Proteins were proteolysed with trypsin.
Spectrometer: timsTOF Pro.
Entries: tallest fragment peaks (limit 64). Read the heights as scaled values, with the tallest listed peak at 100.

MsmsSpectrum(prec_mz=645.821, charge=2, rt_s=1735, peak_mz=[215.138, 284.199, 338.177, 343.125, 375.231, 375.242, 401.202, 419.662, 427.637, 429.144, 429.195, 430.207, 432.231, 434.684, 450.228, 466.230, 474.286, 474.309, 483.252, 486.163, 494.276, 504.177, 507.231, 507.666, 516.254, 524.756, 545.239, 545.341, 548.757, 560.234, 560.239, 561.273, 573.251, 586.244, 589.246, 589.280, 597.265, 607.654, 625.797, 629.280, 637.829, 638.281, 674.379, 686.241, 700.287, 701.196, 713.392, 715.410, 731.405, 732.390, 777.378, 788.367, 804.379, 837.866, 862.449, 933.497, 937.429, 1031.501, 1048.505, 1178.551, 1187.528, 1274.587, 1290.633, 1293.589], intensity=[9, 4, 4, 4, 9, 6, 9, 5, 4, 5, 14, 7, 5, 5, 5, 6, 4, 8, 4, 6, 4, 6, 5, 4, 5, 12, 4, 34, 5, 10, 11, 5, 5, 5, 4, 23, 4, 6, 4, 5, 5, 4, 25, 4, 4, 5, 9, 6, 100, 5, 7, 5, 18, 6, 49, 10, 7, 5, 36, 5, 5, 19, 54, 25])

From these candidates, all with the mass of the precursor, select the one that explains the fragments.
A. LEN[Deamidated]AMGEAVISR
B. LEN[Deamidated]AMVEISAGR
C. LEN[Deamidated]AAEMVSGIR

Which one? A, LEN[Deamidated]AMGEAVISR. Counting the matched b and y ions gives 12 for A, 8 for B and 7 for C.

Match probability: 0.98
Marked peaks:
m/z 375.231: y3 +ISR
m/z 474.309: y4 +V
m/z 545.341: y5 +A
m/z 674.379: y6 +E
m/z 731.405: y7 +G
m/z 862.449: y8 +M
m/z 933.497: y9 +A
m/z 1048.505: y10 +N[Deamidated]
m/z 524.756: y10²⁺
m/z 589.280: y11²⁺ +E
m/z 429.195: b4
m/z 560.239: b5 +M
m/z 713.392: y7-H2O
m/z 1031.501: y10-NH3
m/z 516.254: y10-NH3²⁺
m/z 215.138: a2
m/z 401.202: a4
m/z 1290.633: parent
m/z 284.199: int AVI